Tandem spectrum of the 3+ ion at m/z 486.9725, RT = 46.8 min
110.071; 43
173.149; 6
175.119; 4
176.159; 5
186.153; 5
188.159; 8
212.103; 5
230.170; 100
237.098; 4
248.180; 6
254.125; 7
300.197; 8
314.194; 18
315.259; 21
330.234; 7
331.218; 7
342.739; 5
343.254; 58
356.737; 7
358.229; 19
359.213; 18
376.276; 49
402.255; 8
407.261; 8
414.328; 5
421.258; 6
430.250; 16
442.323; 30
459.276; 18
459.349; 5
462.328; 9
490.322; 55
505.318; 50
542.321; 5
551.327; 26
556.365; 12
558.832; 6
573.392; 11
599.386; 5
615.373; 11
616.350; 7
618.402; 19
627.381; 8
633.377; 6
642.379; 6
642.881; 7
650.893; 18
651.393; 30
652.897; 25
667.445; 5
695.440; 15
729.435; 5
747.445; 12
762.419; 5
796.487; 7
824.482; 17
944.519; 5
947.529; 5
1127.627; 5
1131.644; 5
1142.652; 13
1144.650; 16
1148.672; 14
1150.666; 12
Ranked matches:
#1 [TMT6plex]-LVNREIEK[TMT6plex], very high, 99%
Mods: a TMT 6/10/11-plex tag on the N-terminus and a TMT 6/10/11-plex tag on K8
Molecular formula: C59[13C]8H117N15[15N]2O18
Explained intensity: 43%
Backbone bonds with an ion: 7 of 7
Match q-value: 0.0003
Source protein: KH domain-containing, RNA-binding, signal transduction-associated protein 3 (Khdrbs3, Q9R226)
Protein positions: 26-33
Taxon: Mus musculus
Order taken from the database: none
Annotation: 230.170 tag ion; 315.259 a1; 343.254 b1; 356.737 b4++; 376.276 y1; 414.328 a2; 421.258 b5++; 442.323 b2; 505.318 y2; 542.321 b7++; 556.365 b3; 558.832 y7++; 618.402 y3; 695.440 b4-NH3; 729.435 y4-H2O; 747.445 y4; 824.482 b5-NH3

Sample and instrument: Derived from Mus musculus. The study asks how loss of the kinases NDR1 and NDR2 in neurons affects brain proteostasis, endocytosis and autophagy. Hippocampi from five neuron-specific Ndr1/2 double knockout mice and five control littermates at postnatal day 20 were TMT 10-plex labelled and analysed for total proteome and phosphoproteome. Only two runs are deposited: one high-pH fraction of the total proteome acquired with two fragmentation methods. Sample details: strain: C57BL/6J background; material: hippocampus; time: postnatal day 20; extract: total proteome (phospho-enrichment flow-through), high-pH reversed-phase fraction; tmt mix: 5 control and 5 Ndr1/2 double knockout hippocampi; fraction: high-pH fraction 4. The digesting enzyme was trypsin. Note that the data were acquired on Orbitrap Eclipse with HCD fragmentation.